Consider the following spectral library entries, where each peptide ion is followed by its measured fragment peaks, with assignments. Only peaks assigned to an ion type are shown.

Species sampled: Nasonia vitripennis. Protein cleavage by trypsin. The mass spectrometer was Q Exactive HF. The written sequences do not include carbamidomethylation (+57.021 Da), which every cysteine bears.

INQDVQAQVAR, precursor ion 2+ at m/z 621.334
86.097 999 immonium L/I
87.056 202 immonium N
88.039 181 immonium D
101.071 222 immonium Q
175.119 209 y1
200.139 144 a2
211.107 183 b2-17
228.133 461 b2
243.108 282 NQ internal
244.091 61 QD internal
246.156 245 y2
339.164 52 b3-17
345.222 157 y3
356.192 131 b3
358.134 200 NQD internal
454.194 146 b4-17
471.219 63 b4
473.283 201 y4
498.764 207 y9-18^2
544.319 546 y5
655.354 66 y6-17
672.377 722 y6
771.445 436 y7
886.472 678 y8
997.499 123 y9-17
1014.530 441 y9
Match confidence: high

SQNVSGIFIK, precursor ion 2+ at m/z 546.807
84.045 84 immonium Q-17
84.081 158 immonium K-17
86.097 883 immonium L/I
87.056 90 immonium N
101.071 108 immonium Q
120.081 197 immonium F
129.102 515 y1-18
130.086 176 y1-17
147.113 395 y1
186.123 107 NV-28 internal
188.103 79 a2
199.071 213 b2-17
214.118 76 NV internal
216.098 999 b2
260.196 140 y2
313.114 86 b3-17
330.139 237 b3
405.210 104 SGIF internal
407.264 237 y3
577.371 143 y5
664.403 551 y6
763.476 201 y7
877.511 510 y8
Match confidence: high

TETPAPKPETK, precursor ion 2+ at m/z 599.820
84.081 175 immonium K-17
129.102 480 y1-18
141.102 37 PA-28 internal
147.113 173 y1
169.097 120 PA internal
199.108 44 TP internal
203.102 446 a2
226.155 139 PK internal
231.097 999 b2
248.160 290 y2
270.143 35 TPA internal
332.144 240 b3
350.204 49 y6^2
434.249 356 y8^2
474.256 296 y4
475.766 122 y9-18^2
484.774 463 y9^2
590.813 117 parent-18^2
681.398 117 y6-18
699.404 416 y6
867.492 738 y8
951.517 39 y9-17
968.532 150 y9
Match confidence: high